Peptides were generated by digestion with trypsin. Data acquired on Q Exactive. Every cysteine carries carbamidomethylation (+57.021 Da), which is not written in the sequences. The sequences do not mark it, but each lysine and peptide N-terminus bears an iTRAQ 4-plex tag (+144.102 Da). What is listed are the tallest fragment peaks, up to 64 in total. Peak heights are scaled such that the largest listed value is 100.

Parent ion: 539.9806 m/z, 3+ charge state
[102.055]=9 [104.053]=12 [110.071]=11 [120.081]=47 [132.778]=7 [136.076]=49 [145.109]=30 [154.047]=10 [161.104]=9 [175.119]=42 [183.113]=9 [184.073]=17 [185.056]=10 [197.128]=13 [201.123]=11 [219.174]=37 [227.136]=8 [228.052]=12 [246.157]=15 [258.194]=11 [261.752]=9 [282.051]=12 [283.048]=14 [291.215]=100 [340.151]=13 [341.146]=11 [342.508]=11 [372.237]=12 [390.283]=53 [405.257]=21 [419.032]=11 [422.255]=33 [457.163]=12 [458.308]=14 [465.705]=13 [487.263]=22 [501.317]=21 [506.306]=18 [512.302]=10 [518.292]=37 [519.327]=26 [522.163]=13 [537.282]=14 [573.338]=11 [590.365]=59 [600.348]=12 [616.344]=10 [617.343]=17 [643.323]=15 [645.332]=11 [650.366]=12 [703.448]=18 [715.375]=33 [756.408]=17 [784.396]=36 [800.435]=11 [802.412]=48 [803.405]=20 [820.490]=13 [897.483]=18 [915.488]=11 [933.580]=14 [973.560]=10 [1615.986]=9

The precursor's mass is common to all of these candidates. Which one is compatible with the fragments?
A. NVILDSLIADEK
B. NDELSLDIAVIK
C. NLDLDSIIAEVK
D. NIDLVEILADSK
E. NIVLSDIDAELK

NLDLDSIIAEVK, option C. Matched b and y ions per candidate: 1 for A, 2 for B, 11 for C, 4 for D and 2 for E.

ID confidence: 98%
Fragment matches: imm E = 102.055, intact tag = 145.109, y1+ = 291.215, b2+ = 372.237, y2+ = 390.283, b3+ = 487.263, y3-H2O+ = 501.317, y3+ = 519.327, y4-NH3+ = 573.338, y4+ = 590.365, b4+ = 600.348, y5+ = 703.448, b5+ = 715.375, b6-H2O+ = 784.396, b6+ = 802.412, b7-H2O+ = 897.483, b7+ = 915.488